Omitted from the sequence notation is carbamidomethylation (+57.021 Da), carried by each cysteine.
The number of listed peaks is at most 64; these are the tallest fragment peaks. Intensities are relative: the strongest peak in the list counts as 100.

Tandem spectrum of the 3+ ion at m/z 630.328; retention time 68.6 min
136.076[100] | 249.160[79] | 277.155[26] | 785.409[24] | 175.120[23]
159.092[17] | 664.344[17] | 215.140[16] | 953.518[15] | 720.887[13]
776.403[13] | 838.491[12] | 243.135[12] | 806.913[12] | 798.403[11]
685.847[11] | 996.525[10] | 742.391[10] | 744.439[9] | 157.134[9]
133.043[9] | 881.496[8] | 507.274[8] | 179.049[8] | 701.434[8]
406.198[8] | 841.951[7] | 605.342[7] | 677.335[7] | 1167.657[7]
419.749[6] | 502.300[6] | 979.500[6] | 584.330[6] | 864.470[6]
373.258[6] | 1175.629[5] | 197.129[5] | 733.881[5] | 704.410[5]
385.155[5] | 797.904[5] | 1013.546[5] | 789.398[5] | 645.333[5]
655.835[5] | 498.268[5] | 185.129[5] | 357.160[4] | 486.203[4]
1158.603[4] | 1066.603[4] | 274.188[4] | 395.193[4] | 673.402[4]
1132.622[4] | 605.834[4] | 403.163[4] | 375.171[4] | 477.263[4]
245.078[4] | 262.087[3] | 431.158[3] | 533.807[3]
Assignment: unassigned

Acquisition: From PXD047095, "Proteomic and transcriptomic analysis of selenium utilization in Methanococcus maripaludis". The biological source of the sample is Methanococcus maripaludis. Sample conditions: strain: JJ (DSM 2067); genome: CP026606; material: cells; medium: McSe medium. Proteins were digested with trypsin. Mass spectrometer Q Exactive, fragmentation HCD.